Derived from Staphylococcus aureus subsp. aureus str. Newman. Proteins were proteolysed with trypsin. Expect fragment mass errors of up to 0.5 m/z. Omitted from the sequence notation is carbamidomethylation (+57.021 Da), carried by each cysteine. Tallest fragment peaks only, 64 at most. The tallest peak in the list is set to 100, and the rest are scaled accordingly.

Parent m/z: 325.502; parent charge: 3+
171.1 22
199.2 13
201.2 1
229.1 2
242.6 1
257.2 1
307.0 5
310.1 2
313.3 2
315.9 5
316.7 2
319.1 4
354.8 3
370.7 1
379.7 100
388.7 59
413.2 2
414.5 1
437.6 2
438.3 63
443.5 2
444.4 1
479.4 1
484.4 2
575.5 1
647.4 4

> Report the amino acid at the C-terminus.
K = lysine.

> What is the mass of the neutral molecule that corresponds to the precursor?
It is 973.484 Da, since (m/z − 1.00728) × 3 gives that value.

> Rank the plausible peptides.
VVEYAHEK
Confidence: 99%

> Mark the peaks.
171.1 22 a2
199.2 13 b2
201.2 1 ?
229.1 2 ?
242.6 1 ?
257.2 1 ?
307.0 5 ?
310.1 2 b3-H2O
313.3 2 ?
315.9 5 ?
316.7 2 ?
319.1 4 ?
354.8 3 ?
370.7 1 ?
379.7 100 y6-H2O++
388.7 59 y6++
413.2 2 ?
414.5 1 ?
437.6 2 ?
438.3 63 y7++
443.5 2 ?
444.4 1 ?
479.4 1 ?
484.4 2 y4
575.5 1 ?
647.4 4 y5

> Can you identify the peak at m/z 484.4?
Ion: y4. m/z: 484.4. Corresponds to the last 4 residues (AHEK), charge 1+.

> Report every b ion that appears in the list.
b2.